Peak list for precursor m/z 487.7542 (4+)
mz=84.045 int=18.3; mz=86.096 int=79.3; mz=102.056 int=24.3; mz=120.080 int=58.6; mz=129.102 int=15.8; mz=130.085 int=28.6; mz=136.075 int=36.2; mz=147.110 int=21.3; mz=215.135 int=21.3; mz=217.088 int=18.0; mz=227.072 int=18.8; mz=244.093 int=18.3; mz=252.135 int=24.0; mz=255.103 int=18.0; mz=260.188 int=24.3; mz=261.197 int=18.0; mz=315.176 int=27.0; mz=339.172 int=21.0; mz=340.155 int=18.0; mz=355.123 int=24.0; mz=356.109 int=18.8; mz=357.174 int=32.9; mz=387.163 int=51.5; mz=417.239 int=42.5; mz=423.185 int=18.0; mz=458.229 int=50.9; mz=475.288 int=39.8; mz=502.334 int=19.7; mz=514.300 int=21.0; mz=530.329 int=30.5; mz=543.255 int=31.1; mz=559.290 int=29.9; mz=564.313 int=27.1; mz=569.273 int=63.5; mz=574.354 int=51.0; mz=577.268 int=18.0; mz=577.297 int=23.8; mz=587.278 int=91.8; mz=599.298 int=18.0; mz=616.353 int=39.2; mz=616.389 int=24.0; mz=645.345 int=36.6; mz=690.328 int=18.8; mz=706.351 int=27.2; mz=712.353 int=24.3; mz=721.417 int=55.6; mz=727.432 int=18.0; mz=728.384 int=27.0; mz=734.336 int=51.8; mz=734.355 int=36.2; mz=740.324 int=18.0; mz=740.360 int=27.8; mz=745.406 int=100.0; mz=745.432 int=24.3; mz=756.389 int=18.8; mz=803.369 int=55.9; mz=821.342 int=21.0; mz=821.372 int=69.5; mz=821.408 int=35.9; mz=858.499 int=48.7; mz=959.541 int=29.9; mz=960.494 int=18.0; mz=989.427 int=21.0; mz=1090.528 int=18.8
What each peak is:
y1+ 147.110
y6+ 745.406
y7+ 858.499
y8+ 959.541
y10++ 564.313
b3+ 387.163
b5+ 587.278
b6+ 734.355
b7+ 821.372
b10+ 1090.528
y1-H2O+ 129.102
y1-NH3+ 130.085
y6-NH3+ 728.384
b5-H2O+ 569.273
b7-H2O+ 803.369
a6+ 706.351
int. IEN 357.174
immonium E-H2O 84.045
immonium L/I 86.096
immonium E 102.056
immonium F 120.080
Possible peptides:
  DRDVTFSPATIENELIK, 0.99
Molecular formula: C85H138N22O30
Monoisotopic mass: 1946.9949 Da
Error: -3.7 ppm
Explained intensity: 45%
Backbone bonds with an ion: 8 of 16
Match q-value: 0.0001
From protein: Mesencephalic astrocyte-derived neurotrophic factor (MANF, P55145)
Protein positions: 46-62
Species: Homo sapiens
Precursor neutral mass: 1946.988 Da

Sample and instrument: Source species: Homo sapiens. The sample: material: induced pluripotent stem cells; strain: 32R1-P32. Digestion enzyme: trypsin. Measurements were performed with TripleTOF 5600 as the instrument.